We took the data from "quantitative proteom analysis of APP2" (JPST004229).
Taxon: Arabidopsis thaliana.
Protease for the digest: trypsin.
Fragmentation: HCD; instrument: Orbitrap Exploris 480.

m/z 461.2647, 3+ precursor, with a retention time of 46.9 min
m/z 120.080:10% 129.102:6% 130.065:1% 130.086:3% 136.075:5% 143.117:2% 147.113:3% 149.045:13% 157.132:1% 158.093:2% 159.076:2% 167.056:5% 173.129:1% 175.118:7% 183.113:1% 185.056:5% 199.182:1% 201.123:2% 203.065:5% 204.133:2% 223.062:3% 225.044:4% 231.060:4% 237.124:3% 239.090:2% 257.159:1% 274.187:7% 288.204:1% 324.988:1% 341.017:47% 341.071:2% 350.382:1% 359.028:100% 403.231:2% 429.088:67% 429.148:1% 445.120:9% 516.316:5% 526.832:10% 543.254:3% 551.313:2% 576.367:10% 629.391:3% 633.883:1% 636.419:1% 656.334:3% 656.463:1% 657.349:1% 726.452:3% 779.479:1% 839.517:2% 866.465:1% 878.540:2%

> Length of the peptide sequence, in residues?
Residues: 12.

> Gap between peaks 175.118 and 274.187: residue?
The gap equals 99.069 and corresponds to valine (V), which has a residue mass of 99.068.

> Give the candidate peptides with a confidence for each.
DDVGRIPLLEVR [0.99]

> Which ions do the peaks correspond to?
175.118  y1+
274.187  y2+
403.231  y3+
516.316  y4+
629.391  y5+
726.452  y6+
526.832  y9++
576.367  y10++
633.883  y11++
231.060  b2+
543.254  b5+
656.334  b6+
866.465  b8+
158.093  y1-NH3+
257.159  y2-NH3+
203.065  a2+

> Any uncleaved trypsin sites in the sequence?
1 skipped, after R5.

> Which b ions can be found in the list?
b2, b5, b6 and b8.